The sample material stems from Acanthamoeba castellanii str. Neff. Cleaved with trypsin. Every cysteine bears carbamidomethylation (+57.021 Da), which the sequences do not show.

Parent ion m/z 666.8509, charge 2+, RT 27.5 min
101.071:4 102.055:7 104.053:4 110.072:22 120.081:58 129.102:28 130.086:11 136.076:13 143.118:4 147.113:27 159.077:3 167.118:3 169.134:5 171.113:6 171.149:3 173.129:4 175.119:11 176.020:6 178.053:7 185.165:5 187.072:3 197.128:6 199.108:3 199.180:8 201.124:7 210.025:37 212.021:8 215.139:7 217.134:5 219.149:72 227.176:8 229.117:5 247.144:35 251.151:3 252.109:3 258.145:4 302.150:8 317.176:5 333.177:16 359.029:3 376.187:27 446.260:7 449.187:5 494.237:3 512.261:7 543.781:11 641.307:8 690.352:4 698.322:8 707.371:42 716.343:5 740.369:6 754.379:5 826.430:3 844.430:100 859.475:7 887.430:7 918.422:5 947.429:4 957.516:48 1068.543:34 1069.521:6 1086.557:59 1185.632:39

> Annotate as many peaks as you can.
y1 +K 147.11, y3 +GE 333.18, y4 +L 446.26, y6 +NF 707.37, y7 +H 844.43, y8 +I 957.52, y9 +E 1086.56, y9++ 543.78, y10 +V 1185.63, b2 +FV 247.14, b3 +E 376.19, b6 +IHN 740.37, y1-H2O 129.10, y1-NH3 130.09, y2-H2O 258.15, y6-NH3 690.35, y9-H2O 1068.54, y9-NH3 1069.52, a2 219.15, internal LG-CO 143.12, internal GE-CO 159.08, internal LG 171.11, internal GE 187.07, internal VE-CO 201.12, internal VE 229.12, internal IH 251.15, internal HN 252.11, internal EIHN 494.24, internal IHNF 512.26, E immonium 102.06, H immonium 110.07, F immonium 120.08

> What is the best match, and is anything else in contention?
#1 FVEIHNFLGEK: 99%

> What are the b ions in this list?
b2, b3 and b6.

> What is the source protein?
Ribosomal protein L6, putative (ACA1_094930, L8GJF7), residues 111 to 121.

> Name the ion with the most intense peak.
The peak at m/z 844.430 belongs to y7, i.e. the last 7 residues (HNFLGEK), charge 1+.

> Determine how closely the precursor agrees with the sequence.
m/z (calc) = 666.8510; error = -0.1 ppm.